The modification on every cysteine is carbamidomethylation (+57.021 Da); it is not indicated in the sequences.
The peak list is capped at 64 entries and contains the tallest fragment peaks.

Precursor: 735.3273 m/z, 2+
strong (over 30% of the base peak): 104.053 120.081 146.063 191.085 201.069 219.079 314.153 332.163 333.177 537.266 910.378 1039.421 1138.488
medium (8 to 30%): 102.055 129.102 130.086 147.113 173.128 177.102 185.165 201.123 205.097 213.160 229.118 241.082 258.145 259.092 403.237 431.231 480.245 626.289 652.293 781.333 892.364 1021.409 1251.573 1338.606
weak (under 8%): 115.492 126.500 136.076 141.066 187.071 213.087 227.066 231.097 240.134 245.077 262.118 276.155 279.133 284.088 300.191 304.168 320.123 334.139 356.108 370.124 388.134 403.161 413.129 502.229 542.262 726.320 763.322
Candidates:
1. MSIVEEEDGFGEK (prob. 99%)
Theoretical neutral mass: 1468.6392 Da | Cleavages seen: 12 of 12 | Protein: Alpha-1,4 glucan phosphorylase (bma-pygl-1, A0A0K0JKZ9) | Protein's organism: Brugia malayi | Neutral mass: 1468.640 Da | Residues the ladder does not order: none
Fragment matches: imm(E) (102.055), imm(M) (104.053), imm(F) (120.081), y1-H2O (129.102), y1-NH3 (130.086), y1 (147.113), int SI-CO (173.128), int GF-CO (177.102), int IV-CO (185.165), int GE (187.071), a2 (191.085), b2-H2O (201.069), int SI (201.123), int GF (205.097), int IV (213.160), b2 (219.079), int ED-H2O (227.066), int VE (229.118), int EE-CO (231.097), int EE-H2O (241.082), int ED (245.077), y2-H2O (258.145), int EE (259.092), int GFG (262.118), y2 (276.155), int SIV (300.191), a3 (304.168), b3-H2O (314.153), int DGF (320.123), b3 (332.163), y3 (333.177), int FGE (334.139), int EEE-H2O (370.124), int EEE (388.134), a4 (403.237), b4 (431.231), y4 (480.245), y5 (537.266), b5-H2O (542.262), y11 2+ (626.289), y6 (652.293), precursor-H2O 2+ (726.320), y7-H2O (763.322), y7 (781.333), y8-H2O (892.364), y8 (910.378), y9-H2O (1021.409), y9 (1039.421), y10 (1138.488), y11 (1251.573), y12 (1338.606)

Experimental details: Sample: Brugia malayi. Experimental condition: material: whole worms; time: adult female; treatment: PNGase F deglycosylation in 18O water; extract: total tryptic peptides (no enrichment). Proteolysis: trypsin. MS/MS on Q Exactive, fragmentation by HCD.